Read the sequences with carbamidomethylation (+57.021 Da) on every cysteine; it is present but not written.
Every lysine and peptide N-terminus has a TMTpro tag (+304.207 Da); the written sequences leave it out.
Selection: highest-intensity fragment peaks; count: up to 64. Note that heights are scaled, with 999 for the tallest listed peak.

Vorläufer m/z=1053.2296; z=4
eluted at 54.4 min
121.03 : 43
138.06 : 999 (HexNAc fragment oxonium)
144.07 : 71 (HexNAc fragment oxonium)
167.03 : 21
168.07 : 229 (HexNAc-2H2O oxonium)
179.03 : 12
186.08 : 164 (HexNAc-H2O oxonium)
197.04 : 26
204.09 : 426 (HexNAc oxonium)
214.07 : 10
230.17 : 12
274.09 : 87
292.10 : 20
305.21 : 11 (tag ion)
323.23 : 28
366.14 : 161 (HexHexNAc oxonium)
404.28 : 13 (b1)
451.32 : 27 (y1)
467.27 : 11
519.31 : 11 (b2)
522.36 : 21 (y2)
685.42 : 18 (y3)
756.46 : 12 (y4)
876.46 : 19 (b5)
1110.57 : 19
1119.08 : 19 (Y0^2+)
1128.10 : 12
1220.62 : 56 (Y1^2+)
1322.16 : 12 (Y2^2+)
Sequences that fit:
1) VDLEDFENNTAYAK carrying about 1972 Da of N-glycan of unsettled composition, taking the precursor as the M+1 isotope peak (confidence 90%)
Observed mass: 4208.889 Da

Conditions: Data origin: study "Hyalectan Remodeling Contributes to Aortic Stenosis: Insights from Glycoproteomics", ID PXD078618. The sample under study is from Homo sapiens. Conditions of this sample: material: aortic valve leaflet; extract: guanidine HCl extract, glycopeptide enriched (HILIC-Z); multiplexed groups: control valve, noncalcified and calcified regions of diseased valve, pooled reference. Peptides were generated by digestion with trypsin. Spectra were recorded on Orbitrap Ascend using HCD fragmentation.